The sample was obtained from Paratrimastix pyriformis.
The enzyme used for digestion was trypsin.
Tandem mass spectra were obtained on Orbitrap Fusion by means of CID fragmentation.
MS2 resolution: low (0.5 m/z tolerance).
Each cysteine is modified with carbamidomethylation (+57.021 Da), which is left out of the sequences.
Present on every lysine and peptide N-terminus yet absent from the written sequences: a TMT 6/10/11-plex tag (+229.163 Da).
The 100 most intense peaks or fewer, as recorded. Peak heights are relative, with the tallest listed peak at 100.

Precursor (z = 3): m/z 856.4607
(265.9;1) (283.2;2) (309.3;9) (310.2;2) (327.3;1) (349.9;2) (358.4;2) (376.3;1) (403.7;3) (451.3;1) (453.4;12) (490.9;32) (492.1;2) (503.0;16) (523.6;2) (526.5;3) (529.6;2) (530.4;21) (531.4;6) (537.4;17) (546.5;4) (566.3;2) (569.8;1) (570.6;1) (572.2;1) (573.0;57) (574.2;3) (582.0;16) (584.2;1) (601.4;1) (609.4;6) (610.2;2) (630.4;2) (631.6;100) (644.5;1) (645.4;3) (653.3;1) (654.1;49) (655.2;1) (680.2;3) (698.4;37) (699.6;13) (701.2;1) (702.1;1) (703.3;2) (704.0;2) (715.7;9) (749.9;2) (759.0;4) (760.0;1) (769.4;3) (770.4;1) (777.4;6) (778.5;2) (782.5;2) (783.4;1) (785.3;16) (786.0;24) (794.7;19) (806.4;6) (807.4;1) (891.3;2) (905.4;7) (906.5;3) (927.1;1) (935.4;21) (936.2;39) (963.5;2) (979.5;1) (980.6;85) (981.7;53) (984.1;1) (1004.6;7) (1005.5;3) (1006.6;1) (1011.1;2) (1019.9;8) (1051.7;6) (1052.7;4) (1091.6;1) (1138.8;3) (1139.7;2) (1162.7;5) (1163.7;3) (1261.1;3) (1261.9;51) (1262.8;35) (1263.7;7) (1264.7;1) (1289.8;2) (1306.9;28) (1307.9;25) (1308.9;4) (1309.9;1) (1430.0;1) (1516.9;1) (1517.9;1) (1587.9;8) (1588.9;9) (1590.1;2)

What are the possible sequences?
NSGSCAVVSAVPASAPNAPAPGK
ID confidence: 99%

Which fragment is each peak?
y3 at 530.4, y5 at 698.4, y5^2+ at 349.9, y6 at 769.4, y8 at 980.6, y8^2+ at 490.9, y9 at 1051.7, y9^2+ at 526.5, y10 at 1138.8, y12 at 1306.9, y12^2+ at 654.1, y13^2+ at 703.3, b6 at 806.4, b7 at 905.4, b7^2+ at 453.4, b8 at 1004.6, b8^2+ at 503.0, b10 at 1162.7, b10^2+ at 582.0, b11 at 1261.9, b11^2+ at 631.6, b13^2+ at 715.7, b14^2+ at 759.0, b15 at 1587.9, b15^2+ at 794.7, b18^2+ at 935.4, y12-17 at 1289.8, b15-18^2+ at 785.3, y3 13C at 531.4, y5 13C at 699.6, y6 13C at 770.4, b6 13C at 807.4, b7 13C at 906.5, y8 13C at 981.7, b8 13C at 1005.5, y9 13C at 1052.7, y10 13C at 1139.7, b10 13C at 1163.7, b11 13C at 1262.8, y12 13C at 1307.9, b15 13C at 1588.9

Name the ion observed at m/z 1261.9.
The ion b11 accounts for m/z 1261.9: the first 11 residues (NSGSCAVVSAV), charge 1+.

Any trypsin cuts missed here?
None present.